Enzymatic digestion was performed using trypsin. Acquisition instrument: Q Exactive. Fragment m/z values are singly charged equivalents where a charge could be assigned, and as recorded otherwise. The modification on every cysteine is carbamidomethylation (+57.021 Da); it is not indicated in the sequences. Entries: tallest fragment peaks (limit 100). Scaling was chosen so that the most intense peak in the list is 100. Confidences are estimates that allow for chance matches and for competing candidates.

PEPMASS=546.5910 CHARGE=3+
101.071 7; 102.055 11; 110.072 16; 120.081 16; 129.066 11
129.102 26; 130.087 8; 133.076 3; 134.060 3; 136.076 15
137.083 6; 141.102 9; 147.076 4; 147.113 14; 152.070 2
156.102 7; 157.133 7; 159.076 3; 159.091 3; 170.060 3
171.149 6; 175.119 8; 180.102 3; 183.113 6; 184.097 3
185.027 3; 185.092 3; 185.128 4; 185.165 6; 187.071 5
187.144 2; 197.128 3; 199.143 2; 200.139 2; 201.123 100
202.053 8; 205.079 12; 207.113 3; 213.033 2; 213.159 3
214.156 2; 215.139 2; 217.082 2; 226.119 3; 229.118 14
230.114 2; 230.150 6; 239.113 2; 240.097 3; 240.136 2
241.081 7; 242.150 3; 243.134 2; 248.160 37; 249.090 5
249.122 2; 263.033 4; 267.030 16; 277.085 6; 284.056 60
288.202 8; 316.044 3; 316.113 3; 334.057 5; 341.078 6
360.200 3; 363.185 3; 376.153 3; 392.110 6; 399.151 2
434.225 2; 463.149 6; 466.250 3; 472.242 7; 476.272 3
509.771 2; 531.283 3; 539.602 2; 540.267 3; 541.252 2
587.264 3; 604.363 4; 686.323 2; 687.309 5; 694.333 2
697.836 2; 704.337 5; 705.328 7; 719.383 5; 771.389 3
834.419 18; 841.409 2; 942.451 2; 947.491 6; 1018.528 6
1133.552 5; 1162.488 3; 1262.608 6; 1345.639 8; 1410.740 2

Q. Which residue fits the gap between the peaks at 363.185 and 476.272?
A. gap=113.087; residue=leucine or isoleucine (L/I); residue mass=113.084

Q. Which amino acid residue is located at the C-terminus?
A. Lysine (K).

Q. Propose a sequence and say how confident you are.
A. DIM[Oxidation]EDAIDDKLDTK
Conf.: 0.99

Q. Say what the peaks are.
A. imm E 102.055, y(1)-H2O 129.102, y(1)-NH3 130.087, y(1) 147.113, a(2) 201.123, b(2) 229.118, y(2)-H2O 230.150, y(2) 248.160, int(EDA) 316.113, y(6) 2+ 360.200, y(3) 363.185, b(3) 376.153, int(M[Oxidation]ED) 392.110, int(M[Oxidation]EDA) 463.149, int(IDDK) 472.242, y(4) 476.272, y(9) 2+ 509.771, y(5) 604.363, y(12) 2+ 705.328, y(6) 719.383, y(7) 834.419, y(8) 947.491, y(9) 1018.528, y(10) 1133.552, b(10) 1162.488, y(11) 1262.608, y(12)-CH4SO 1345.639